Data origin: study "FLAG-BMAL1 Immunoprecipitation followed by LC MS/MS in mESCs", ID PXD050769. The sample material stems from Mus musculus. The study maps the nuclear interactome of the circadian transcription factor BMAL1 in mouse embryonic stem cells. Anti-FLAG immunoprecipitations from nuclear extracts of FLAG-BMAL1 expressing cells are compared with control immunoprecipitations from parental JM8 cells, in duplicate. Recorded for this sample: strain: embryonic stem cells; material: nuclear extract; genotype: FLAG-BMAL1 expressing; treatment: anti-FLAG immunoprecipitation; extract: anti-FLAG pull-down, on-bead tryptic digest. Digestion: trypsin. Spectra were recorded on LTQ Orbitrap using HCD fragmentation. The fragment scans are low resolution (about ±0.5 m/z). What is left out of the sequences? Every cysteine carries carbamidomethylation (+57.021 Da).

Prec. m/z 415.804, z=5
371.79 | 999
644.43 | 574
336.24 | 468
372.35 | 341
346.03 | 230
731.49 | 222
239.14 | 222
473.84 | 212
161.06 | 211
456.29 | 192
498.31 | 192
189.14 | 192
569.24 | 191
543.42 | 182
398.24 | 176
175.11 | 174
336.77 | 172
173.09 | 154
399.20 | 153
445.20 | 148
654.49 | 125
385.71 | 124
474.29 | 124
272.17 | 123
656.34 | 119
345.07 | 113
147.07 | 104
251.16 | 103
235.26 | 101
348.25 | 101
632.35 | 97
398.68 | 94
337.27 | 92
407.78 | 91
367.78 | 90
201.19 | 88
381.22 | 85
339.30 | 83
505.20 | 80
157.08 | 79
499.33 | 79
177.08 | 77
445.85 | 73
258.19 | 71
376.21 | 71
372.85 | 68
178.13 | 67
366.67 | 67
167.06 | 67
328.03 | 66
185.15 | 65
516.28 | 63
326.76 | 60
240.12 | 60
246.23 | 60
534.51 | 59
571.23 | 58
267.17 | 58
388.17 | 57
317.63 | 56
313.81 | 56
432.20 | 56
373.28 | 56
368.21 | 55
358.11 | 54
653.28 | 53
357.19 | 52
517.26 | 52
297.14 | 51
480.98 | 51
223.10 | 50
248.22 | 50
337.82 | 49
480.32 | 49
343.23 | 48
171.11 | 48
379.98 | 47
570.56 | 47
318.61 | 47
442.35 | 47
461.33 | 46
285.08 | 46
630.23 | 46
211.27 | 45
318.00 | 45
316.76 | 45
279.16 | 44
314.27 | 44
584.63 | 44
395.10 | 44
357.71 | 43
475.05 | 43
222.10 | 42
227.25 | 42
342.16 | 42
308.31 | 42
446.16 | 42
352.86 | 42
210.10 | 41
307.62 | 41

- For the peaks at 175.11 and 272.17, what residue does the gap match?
  The difference is 97.06, which corresponds to proline (P), residue mass 97.05.

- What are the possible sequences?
  THHEMKDYSGFAGVSRPR
P(correct): 99%
Alternative assignments: none

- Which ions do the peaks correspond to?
  371.79 [y7²⁺]; 336.24 [y6²⁺]; 731.49 [b13²⁺]; 239.14 [b2]; 473.84 [y9²⁺]; 498.31 [y4-NH3]; 175.11 [y1]; 272.17 [y2]; 656.34 [y12²⁺]; 348.25 [a3]; 505.20 [b4]; 499.33 [y4-NH3 M+1]; 376.21 [b3]

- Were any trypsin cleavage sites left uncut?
  The chain stayed uncut after K6, which makes 1.